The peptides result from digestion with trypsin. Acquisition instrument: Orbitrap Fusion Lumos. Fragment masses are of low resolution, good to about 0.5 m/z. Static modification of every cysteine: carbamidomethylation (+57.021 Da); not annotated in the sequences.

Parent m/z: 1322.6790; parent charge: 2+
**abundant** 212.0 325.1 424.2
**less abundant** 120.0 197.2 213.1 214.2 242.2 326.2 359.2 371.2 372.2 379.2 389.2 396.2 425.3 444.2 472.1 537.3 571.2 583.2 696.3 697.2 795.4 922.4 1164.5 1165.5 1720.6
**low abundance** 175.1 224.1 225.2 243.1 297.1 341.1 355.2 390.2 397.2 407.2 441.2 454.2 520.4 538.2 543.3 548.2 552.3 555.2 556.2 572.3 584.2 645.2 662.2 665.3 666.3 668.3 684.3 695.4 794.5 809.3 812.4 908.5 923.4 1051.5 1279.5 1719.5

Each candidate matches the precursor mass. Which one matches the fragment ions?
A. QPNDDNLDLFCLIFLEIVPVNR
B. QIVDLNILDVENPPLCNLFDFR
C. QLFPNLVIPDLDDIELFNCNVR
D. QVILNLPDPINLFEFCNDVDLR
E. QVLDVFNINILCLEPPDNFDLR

QLFPNLVIPDLDDIELFNCNVR, labeled C. Matched b and y ions stand at 4 for A, 5 for B, 12 for C, 3 for D and 3 for E.

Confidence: 99%
Peak annotations:
120.0 → F immonium
175.1 → y1
214.2 → a2
224.1 → b2-H2O
242.2 → b2
371.2 → b3-H2O or y3-NH3
389.2 → b3
390.2 → b3 isotope
548.2 → y4
583.2 → b5-NH3
584.2 → b5-NH3 isotope
645.2 → y5-NH3
662.2 → y5
695.4 → b6-H2O
696.3 → b6-NH3
697.2 → b6-NH3 isotope
794.5 → b7-H2O
795.4 → b7-NH3
809.3 → y6
812.4 → b7
908.5 → b8-NH3
922.4 → y7
923.4 → y7 isotope
1051.5 → y8
1164.5 → y9
1165.5 → y9 isotope
1279.5 → y10